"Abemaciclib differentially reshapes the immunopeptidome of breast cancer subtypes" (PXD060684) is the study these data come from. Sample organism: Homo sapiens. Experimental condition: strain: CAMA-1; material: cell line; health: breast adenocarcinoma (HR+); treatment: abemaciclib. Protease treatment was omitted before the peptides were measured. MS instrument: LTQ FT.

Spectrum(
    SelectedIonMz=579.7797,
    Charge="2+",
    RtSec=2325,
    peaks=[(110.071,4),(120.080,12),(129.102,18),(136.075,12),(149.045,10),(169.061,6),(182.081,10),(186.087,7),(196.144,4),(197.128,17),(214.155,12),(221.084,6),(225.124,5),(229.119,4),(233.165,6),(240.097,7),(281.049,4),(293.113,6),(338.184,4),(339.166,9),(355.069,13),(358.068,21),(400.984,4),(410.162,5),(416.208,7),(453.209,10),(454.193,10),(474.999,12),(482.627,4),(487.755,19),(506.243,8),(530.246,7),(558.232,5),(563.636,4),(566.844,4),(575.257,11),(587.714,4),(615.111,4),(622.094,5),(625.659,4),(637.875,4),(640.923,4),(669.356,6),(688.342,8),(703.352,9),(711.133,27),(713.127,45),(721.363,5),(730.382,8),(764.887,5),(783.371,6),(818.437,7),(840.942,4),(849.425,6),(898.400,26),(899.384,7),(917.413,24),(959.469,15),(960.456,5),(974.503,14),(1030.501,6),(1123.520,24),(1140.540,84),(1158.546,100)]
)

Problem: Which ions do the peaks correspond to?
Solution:
110.071	imm H
136.075	imm Y
182.081	y1
214.155	a2
225.124	b2-NH3
293.113	y2-NH3
338.184	b3-H2O
339.166	b3-NH3
416.208	b7-H2O^2+
453.209	b4-H2O
454.193	b4-NH3
558.232	y4-NH3
575.257	y4
688.342	y5
703.352	b6-H2O
721.363	b6
849.425	b7
917.413	y7
959.469	b8-H2O
960.456	b8-NH3
1030.501	y8

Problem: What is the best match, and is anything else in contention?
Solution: QLNDIHQQY
Assignment confidence: 0.99

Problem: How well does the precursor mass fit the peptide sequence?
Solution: The calculated m/z comes out at 579.7805, for an error of -1.5 ppm.

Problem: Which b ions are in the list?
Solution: b6 and b7.